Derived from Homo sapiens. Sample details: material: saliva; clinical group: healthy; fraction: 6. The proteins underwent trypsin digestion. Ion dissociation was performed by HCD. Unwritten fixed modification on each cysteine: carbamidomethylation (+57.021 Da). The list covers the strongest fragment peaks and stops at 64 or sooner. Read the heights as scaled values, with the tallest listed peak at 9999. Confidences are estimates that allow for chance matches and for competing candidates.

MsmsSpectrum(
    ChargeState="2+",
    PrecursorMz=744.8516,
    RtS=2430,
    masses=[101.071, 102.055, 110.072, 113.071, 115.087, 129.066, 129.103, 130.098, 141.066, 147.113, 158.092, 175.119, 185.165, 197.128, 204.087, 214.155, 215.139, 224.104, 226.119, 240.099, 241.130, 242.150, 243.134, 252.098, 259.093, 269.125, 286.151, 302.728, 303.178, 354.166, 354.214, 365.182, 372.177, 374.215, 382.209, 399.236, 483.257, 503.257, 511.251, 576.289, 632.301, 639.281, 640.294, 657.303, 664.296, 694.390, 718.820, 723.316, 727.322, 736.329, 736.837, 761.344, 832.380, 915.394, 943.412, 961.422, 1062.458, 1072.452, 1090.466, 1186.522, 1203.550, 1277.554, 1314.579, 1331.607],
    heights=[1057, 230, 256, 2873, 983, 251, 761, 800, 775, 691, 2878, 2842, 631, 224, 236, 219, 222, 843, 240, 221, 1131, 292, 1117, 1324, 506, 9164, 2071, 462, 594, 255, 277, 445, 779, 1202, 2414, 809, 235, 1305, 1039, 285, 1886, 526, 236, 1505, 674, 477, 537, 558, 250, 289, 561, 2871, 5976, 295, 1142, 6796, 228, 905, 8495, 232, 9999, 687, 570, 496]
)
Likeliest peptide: R(+0.98)QLEEAEEEAQR - 0.99
Error: +2.3 ppm
From protein: Myosin-9 (MYH9, P35579)
Location: 1877-1888
Taxon: Homo sapiens
Neutral mass: 1487.689 Da
Order taken from the database: none
Fragment matches: [(175.119, "y1"), (303.178, "y2"), (374.215, "y3"), (503.257, "y4"), (632.301, "y5"), (761.344, "y6"), (832.380, "y7"), (961.422, "y8"), (1090.466, "y9"), (1203.550, "y10"), (1331.607, "y11"), (286.151, "b2"), (399.236, "b3"), (1186.522, "b10"), (1314.579, "b11"), (158.092, "y1-NH3"), (943.412, "y8-H2O"), (1072.452, "y9-H2O"), (657.303, "y11-H2O++"), (269.125, "b2-NH3"), (382.209, "b3-NH3"), (511.251, "b4-NH3"), (640.294, "b5-NH3"), (130.098, "a1"), (214.155, "int(QL-CO)"), (215.139, "int(LE-CO)"), (242.150, "int(QL)"), (243.134, "int(LE)"), (259.093, "int(EE)"), (354.166, "int(LEE-H2O)"), (372.177, "int(LEE)"), (101.071, "imm(Q)"), (102.055, "imm(E)")]